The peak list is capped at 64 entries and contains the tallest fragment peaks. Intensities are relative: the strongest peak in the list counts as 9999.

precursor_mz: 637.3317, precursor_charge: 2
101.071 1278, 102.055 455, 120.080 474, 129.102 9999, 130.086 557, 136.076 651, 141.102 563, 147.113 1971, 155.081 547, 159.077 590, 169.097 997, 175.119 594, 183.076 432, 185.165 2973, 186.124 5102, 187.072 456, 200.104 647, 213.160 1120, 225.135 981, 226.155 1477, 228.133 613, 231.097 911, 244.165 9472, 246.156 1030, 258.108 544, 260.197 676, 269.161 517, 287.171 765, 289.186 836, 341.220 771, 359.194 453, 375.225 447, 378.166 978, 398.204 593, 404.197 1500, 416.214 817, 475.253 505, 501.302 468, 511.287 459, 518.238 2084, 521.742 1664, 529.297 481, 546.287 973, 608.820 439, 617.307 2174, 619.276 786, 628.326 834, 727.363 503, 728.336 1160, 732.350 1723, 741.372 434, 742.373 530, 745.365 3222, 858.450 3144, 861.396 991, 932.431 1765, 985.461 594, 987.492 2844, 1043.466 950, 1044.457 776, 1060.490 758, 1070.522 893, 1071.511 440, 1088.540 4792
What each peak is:
ion	m/z
y1	147.113
y2	244.165
y3	404.197
y4	518.238
y5	617.307
y6	745.365
y7	858.450
y8	987.492
y9	1088.540
y10++	608.820
b2	186.124
b3	287.171
b4	416.214
b5	529.297
y1-H2O	129.102
y1-NH3	130.086
y2-H2O	226.155
y6-NH3	728.336
y9-H2O	1070.522
y9-NH3	1071.511
b2-NH3	169.097
b3-H2O	269.161
b4-H2O	398.204
b5-H2O	511.287
a5	501.302
parent-H2O++	628.326
internal QV	228.133
internal TE	231.097
internal IQV	341.220
internal KTE	359.194
immonium Q	101.071
immonium E	102.055
Possible peptides:
  GKTEIQVNC(+57.02)PK - 99%
Formula: C53H92N16O18S; Calculated monoisotopic mass: 1272.6496 Da; Precursor error: -0.6 ppm; Intensity explained: 69%; Order not fixed by the main ion series: none

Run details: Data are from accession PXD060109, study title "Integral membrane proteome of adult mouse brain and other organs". The material is from Mus musculus. Proteins were subjected to digestion with trypsin.